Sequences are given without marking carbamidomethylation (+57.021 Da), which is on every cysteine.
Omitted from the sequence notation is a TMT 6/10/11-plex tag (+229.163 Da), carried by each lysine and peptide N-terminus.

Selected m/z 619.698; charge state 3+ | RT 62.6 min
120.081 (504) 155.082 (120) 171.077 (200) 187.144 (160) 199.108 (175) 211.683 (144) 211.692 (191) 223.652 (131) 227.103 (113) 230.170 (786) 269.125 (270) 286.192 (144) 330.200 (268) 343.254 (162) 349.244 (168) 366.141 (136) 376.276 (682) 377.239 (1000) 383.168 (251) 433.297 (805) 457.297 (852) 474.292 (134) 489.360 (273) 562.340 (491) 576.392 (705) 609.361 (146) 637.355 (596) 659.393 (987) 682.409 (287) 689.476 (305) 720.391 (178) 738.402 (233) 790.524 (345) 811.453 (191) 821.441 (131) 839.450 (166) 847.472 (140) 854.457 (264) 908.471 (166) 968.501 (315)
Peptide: LNPQGDNVTLSLK
Posterior probability: 0.99
Modifications: only the fixed ones
Theoretical neutral mass: 1856.0773 Da
Intensity explained: 37%
Source protein: Photosystem II extrinsic protein V (psbV, Q31LM9)
Labelled peaks: 376.276 -> y1 +K | 489.360 -> y2 +L | 576.392 -> y3 +S | 689.476 -> y4 +L | 790.524 -> y5 +T | 343.254 -> b1 +L | 457.297 -> b2 +N | 682.409 -> b4 +PQ | 854.457 -> b6 +GD | 968.501 -> b7 +N | 230.170 -> tag ion
Likely interfering peptide: FPYTTSTPGNNFASTPEGK (4+, m/z 619.32): 433.297 -> y2 | 474.292 -> b2 | 562.340 -> y3 | 637.355 -> b3 | 659.393 -> y4 | 738.402 -> b4 | 839.450 -> b5 | 847.472 -> y6

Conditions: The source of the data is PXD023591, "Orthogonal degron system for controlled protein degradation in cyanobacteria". Taxon: Synechococcus elongatus PCC 7942 = FACHB-805. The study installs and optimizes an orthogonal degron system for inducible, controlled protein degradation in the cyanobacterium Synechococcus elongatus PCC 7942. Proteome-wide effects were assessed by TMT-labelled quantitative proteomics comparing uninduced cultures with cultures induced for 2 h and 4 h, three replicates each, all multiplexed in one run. Acetone precipitation, TFE-assisted reduction/alkylation, trypsin/LysC digestion, C18 StageTip cleanup, TMT labelling and pooling; nanoLC C18 125-min gradient on Q Exactive HF-X, top-15 HCD DDA. Experimental condition: strain: PCC 7942; method: TMT labelling, nanoLC-MS/MS Q Exactive HF-X, HCD DDA; mixed conditions: uninduced, 2 h induced, 4 h induced degron system (3 replicates each). Peptides were generated by digestion with trypsin.